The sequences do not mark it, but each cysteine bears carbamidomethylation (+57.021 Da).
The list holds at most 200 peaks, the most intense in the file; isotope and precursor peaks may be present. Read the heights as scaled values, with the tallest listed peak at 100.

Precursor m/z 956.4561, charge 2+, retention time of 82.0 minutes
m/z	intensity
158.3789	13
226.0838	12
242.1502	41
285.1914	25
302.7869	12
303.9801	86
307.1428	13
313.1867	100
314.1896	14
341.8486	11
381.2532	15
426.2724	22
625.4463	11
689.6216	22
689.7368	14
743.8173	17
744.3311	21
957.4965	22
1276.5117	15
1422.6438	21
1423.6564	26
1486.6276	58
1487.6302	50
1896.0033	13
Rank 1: AIGAIPLM(ox)QGEYMVDCK
Assignment confidence: about even, 45%
Other possibilities: AIGAIPLMQGEYM(ox)VDCK (about even, 45%)
Too few site-determining ions to place the modification firmly.
Protein: Cathepsin D (ctsd, Q8AWD9); Residues: 300-316; Species: Danio rerio; Observed mass: 1910.898 Da
Assigned peaks, assuming the first: 307.1428 is y2, 1276.5117 is y10, 1486.6276 is y12, 743.8173 is y12++, 242.1502 is b3, 313.1867 is b4, 426.2724 is b5, 1422.6438 is y12-CH4SO, 285.1914 is a4, 314.1896 is b4 13C, 1423.6564 is y12-CH4SO 13C, 1487.6302 is y12 13C

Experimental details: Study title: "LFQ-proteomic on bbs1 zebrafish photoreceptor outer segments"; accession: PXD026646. The sample was taken from Danio rerio. The sample: material: photoreceptor outer segments (retina); genotype: bbs1 knockout; time: adult, 5 months; extract: sucrose gradient enriched outer segments. Protease for the digest: trypsin. These are HCD spectra acquired on Q Exactive HF.